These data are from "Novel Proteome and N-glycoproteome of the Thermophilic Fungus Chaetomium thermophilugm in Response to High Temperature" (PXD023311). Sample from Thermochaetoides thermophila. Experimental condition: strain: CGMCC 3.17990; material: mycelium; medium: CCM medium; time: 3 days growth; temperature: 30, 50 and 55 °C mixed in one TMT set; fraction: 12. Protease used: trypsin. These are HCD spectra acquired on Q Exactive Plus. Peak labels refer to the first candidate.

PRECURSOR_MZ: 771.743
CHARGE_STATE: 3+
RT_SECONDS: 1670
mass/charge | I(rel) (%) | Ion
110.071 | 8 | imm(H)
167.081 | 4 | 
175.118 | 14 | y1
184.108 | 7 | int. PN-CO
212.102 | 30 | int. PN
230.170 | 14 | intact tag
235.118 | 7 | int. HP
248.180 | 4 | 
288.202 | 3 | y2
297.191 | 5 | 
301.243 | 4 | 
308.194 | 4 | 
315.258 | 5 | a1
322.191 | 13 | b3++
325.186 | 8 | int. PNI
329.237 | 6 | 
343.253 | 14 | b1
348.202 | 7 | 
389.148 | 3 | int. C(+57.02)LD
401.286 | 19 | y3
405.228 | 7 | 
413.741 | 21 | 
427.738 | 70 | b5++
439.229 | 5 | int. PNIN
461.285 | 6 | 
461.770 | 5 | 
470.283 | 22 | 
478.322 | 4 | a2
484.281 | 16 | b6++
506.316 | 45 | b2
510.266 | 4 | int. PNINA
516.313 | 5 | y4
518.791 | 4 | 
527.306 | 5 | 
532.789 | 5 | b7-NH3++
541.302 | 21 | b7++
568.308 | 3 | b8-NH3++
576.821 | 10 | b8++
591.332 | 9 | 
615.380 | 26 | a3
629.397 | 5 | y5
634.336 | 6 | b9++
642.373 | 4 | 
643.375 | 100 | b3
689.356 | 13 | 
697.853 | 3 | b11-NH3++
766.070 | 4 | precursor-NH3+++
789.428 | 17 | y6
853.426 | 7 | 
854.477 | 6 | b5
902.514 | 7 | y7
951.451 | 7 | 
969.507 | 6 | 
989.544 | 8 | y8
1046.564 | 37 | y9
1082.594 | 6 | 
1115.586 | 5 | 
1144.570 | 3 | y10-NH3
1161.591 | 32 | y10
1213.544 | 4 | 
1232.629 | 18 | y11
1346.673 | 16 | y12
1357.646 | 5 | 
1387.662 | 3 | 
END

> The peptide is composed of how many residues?
Peptide length = 18 residues.

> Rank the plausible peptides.
(+229.16)-IYHPNINAN(+0.98)GSIC(+57.02)LDILR - 99%

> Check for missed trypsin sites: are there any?
Zero missed sites.

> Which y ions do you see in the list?
y1, y2, y3, y4, y5, y6, y7, y8, y9, y10, y11 and y12.

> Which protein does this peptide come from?
Ubiquitin-conjugating enzyme E2-16 kDa (CTHT_0016670, G0S2B7, Chaetomium thermophilum), residues 73 to 90.